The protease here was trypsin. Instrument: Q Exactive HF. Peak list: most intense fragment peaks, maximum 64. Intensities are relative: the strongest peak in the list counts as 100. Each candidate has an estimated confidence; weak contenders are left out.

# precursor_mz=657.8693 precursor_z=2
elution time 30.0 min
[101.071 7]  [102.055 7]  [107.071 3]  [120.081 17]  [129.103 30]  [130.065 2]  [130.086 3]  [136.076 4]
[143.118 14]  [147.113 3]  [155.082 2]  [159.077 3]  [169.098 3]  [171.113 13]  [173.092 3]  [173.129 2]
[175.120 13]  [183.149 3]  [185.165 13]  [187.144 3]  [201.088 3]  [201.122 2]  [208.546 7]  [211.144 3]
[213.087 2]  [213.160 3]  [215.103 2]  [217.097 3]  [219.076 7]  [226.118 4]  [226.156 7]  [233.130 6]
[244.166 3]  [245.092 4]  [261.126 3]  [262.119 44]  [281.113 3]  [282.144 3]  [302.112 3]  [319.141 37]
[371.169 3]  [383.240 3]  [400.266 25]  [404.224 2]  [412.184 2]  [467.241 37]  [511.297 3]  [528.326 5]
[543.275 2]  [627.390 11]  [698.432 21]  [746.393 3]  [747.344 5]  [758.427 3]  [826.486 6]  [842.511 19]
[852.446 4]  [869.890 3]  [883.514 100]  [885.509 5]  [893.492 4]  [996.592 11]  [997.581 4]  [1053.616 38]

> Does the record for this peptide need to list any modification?
No, there is none to report.

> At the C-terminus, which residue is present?
Arginine, written R.

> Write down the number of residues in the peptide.
12 amino acid residues.

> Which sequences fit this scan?
NFGIGQAVQPKR
Confidence: confident, 99%

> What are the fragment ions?
101.071	imm. Q
120.081	imm. F
143.118	int(GI-CO)
171.113	int(GI)
175.120	y1
226.118	int(QP)
226.156	int(PK)
245.092	b2-NH3
262.119	b2
302.112	b3-NH3
319.141	b3
383.240	y3-NH3
400.266	y3
511.297	y4-NH3
528.326	y4
627.390	y5
698.432	y6
826.486	y7
883.514	y8
996.592	y9
1053.616	y10